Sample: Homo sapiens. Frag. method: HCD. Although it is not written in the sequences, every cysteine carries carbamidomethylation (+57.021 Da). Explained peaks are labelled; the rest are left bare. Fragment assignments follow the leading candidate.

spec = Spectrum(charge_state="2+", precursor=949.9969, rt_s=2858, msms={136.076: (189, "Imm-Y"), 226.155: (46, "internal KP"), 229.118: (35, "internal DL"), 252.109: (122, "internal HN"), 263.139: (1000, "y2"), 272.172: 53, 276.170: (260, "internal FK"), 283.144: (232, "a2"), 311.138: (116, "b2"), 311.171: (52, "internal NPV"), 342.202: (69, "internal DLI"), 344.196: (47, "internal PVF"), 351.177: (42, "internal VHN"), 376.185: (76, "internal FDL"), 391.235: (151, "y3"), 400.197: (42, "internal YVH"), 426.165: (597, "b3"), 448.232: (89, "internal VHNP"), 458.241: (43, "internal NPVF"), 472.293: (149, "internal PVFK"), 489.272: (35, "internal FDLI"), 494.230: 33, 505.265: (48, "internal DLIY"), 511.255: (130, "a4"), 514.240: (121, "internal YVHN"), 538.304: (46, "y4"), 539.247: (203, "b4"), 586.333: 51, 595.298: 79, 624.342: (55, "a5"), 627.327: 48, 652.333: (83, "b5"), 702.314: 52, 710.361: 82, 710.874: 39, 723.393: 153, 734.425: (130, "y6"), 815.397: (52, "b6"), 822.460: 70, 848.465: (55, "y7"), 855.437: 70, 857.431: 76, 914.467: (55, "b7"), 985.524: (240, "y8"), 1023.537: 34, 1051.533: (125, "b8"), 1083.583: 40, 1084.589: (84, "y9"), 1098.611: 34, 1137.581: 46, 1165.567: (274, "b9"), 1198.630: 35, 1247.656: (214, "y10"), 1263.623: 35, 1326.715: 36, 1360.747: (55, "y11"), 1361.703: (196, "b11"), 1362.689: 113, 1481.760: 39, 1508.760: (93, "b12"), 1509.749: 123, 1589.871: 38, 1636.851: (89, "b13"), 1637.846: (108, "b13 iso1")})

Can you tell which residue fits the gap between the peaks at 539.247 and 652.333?
Delta = 113.086; match: leucine or isoleucine (L/I) (residue mass 113.084).

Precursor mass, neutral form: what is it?
1897.979 Da, obtained as 2 × (m/z − 1.00728).

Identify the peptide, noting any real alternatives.
YFDLIYVHNPVFKPF [0.99]

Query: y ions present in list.
y2, y3, y4, y6, y7, y8, y9, y10 and y11.

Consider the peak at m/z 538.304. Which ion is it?
For m/z 538.304, the assignment is y4: the last 4 residues (FKPF), charge 1+.

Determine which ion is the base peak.
m/z 263.139 = y2; the last 2 residues (PF), charge 1+.